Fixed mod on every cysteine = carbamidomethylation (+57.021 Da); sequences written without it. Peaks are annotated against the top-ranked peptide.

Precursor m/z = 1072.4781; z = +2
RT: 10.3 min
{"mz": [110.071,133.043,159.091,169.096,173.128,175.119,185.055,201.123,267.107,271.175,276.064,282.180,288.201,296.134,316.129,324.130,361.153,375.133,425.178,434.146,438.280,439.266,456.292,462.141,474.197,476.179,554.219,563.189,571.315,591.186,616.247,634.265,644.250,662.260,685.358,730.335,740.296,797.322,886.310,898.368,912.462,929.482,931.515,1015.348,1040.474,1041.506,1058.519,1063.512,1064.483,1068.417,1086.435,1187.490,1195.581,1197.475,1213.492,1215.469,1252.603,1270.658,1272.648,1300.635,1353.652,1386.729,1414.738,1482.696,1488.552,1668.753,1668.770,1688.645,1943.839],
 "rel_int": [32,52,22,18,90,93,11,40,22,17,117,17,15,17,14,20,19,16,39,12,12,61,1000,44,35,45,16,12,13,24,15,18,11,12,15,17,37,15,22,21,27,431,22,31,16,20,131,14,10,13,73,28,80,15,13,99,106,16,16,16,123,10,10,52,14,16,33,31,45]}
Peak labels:
175.119 → y1
288.201 → y2
456.292 → y4
571.315 → y5
685.358 → y6
929.482 → y8
1058.519 → y9
1195.581 → y10
1252.603 → y11
1353.652 → y12
1482.696 → y13
1668.770 → y14
1943.839 → y16
201.123 → b2
361.153 → b3
476.179 → b4
662.260 → b5
1086.435 → b9
1215.469 → b10
1688.645 → b14
271.175 → y2-NH3
438.280 → y4-H2O
439.266 → y4-NH3
912.462 → y8-NH3
1041.506 → y9-NH3
644.250 → b5-H2O
1068.417 → b9-H2O
173.128 → a2
634.265 → a5
169.096 → int PA
267.107 → int HE
276.064 → int CD
282.180 → int PAL
296.134 → int TGH
316.129 → int WE
324.130 → int GHE
375.133 → int VCD
425.178 → int ETGH
462.141 → int CDW
474.197 → int WETG
591.186 → int CDWE
110.071 → imm(H)
133.043 → imm(C(cam))
159.091 → imm(W)
Suggested sequence: TVCDWETGHEPFNDPALR
Confidence: 0.99
Molecular formula: C93H134N26O31S
Theoretical neutral mass: 2142.9429 Da
Intensity explained: 88%
Cleavages seen: 14 of 17
Order taken from the database: T1-V2, P11-F12, P15-A16

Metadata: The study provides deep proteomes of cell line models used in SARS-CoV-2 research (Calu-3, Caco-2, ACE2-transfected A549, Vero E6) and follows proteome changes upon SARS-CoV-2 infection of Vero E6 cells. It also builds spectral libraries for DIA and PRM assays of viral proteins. Experimental condition: material: cells. Peptides were generated by digestion with trypsin. Instrument = Orbitrap Fusion Lumos.